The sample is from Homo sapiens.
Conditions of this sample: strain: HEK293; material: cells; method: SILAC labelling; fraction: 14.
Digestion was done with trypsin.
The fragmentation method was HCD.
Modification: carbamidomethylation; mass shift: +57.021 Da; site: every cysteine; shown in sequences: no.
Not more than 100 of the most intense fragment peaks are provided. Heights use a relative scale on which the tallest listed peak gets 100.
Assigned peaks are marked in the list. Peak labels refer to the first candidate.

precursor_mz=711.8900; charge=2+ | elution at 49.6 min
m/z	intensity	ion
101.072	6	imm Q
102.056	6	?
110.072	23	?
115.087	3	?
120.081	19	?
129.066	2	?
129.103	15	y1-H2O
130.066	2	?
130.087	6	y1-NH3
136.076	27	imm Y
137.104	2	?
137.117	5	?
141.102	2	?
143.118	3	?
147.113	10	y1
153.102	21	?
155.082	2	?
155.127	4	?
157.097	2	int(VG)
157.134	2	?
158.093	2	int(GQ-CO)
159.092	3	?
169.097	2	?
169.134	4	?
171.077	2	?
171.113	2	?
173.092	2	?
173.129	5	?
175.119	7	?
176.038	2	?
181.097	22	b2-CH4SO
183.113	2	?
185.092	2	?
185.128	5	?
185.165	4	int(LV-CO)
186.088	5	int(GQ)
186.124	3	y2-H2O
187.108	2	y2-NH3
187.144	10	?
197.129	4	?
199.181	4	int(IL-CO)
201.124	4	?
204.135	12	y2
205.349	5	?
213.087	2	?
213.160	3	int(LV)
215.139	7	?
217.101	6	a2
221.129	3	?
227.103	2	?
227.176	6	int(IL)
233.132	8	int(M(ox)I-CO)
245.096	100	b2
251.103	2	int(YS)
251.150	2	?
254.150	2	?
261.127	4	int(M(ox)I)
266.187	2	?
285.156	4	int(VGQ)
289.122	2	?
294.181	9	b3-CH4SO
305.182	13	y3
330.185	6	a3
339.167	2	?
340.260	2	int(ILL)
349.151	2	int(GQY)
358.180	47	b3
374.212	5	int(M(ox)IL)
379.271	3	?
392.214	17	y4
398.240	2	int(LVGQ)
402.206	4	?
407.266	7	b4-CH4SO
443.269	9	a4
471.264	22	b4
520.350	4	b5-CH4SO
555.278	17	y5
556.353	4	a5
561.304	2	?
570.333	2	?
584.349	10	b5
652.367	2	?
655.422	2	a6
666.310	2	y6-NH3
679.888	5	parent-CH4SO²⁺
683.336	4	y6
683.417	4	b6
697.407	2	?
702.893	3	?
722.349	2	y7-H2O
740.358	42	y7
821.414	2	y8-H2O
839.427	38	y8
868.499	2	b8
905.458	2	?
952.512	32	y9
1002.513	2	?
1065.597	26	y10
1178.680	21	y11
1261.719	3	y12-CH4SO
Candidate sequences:
1. PM(ox)ILLVGQYSTGK | 99%
Modified residues: oxidation on M2 | Elemental formula: C64H107N15O19S | Calculated monoisotopic mass: 1421.7588 Da | Explained intensity: 75% | Protein's organism: Homo sapiens | Precursor neutral mass: 1421.765 Da | Residues the ladder does not order: P1-M2